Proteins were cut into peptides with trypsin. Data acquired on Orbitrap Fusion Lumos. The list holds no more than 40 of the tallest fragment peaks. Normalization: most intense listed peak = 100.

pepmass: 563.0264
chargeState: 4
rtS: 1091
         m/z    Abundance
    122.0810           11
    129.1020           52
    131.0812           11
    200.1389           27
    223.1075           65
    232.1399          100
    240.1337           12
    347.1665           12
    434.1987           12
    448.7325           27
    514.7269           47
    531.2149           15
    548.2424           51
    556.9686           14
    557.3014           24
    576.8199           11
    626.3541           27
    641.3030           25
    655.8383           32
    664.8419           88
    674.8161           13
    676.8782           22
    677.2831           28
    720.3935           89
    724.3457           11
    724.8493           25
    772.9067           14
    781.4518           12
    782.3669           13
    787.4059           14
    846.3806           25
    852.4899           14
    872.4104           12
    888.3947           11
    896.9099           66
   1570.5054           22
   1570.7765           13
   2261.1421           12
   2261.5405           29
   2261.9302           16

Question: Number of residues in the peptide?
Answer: It has 21 residues.

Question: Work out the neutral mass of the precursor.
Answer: 2248.076 Da, obtained as 4 × (m/z − 1.00728).

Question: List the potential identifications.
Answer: ASVAKTEDVSRPSPFENSDGR
Estimated probability: 99%
Also possible: none close

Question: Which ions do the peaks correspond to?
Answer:
232.14: y2
664.84: b13^2+
896.91: y16^2+
548.24: y5
655.84: b13-18^2+
677.28: y6
200.14: internal-AK
846.38: y15^2+
531.21: y5-17
674.82: y12^2+
240.13: b3-18
434.20: y4
347.17: y3
888.39: y16-17^2+
724.35: y13^2+
131.08: a2

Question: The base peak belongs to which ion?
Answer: Peak m/z 232.1399 -> y2: the last 2 residues (GR), charge 1+.

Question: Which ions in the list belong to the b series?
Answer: b13.

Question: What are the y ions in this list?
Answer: y2, y3, y4, y5, y6, y12, y13, y15 and y16.